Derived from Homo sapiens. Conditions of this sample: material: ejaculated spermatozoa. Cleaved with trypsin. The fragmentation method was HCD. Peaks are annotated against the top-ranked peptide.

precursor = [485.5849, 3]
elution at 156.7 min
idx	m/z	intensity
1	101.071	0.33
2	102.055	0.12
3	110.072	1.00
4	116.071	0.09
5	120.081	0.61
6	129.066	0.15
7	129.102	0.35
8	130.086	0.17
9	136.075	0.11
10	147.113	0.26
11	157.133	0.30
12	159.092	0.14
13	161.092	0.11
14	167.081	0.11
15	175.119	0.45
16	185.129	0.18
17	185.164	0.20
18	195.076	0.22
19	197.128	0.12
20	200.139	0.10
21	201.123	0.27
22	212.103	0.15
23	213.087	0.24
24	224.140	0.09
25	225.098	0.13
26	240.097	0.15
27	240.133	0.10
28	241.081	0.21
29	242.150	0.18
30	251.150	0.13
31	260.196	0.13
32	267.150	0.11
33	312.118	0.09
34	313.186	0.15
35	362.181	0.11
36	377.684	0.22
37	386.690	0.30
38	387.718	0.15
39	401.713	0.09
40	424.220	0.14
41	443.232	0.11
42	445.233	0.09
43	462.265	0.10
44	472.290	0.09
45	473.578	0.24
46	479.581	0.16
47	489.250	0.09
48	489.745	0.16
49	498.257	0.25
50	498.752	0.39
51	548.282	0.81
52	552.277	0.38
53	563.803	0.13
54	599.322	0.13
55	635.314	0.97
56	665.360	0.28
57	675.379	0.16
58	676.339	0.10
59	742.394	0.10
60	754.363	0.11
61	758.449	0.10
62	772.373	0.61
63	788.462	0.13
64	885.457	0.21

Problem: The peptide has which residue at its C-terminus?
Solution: R = arginine.

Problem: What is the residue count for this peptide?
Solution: 12 residues long.

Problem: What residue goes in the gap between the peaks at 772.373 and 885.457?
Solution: The two peaks differ by 113.084; this matches leucine or isoleucine (L/I), residue mass 113.084.

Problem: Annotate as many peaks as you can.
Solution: 175.119 is y1 | 548.282 is y4 | 635.314 is y5 | 772.373 is y6 | 386.690 is y6++ | 885.457 is y7 | 443.232 is y7++ | 563.803 is y9++ | 599.322 is y10++ | 754.363 is y6-H2O | 377.684 is y6-H2O++ | 498.257 is y8-H2O++ | 498.752 is y8-NH3++ | 240.097 is b2-H2O | 241.081 is b2-NH3 | 312.118 is b3-NH3 | 424.220 is b4-H2O | 552.277 is b5-H2O | 665.360 is b6-H2O | 401.713 is b7-H2O++ | 445.233 is b8-H2O++ | 101.071 is a1 | 479.581 is parent-H2O+++ | 157.133 is int AL-CO | 185.129 is int AL | 225.098 is int HS | 242.150 is int LQ | 251.150 is int LH | 313.186 is int ALQ | 102.055 is imm(E) | 110.072 is imm(H) | 120.081 is imm(F)

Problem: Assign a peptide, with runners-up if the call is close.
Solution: QEALQLHSPFER
Probability correct: 0.99

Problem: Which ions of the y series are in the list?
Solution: y1, y4, y5, y6, y7, y9 and y10.

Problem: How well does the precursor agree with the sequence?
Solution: Referenced to the computed m/z of 485.5844, the error is +1.0 ppm.

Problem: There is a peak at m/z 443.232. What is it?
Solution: The identity of the m/z 443.232 peak is y7++: the last 7 residues (LHSPFER), charge 2+.

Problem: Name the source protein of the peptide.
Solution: Actin-related protein T2 (ACTRT2, Q8TDY3), residues 66 to 77.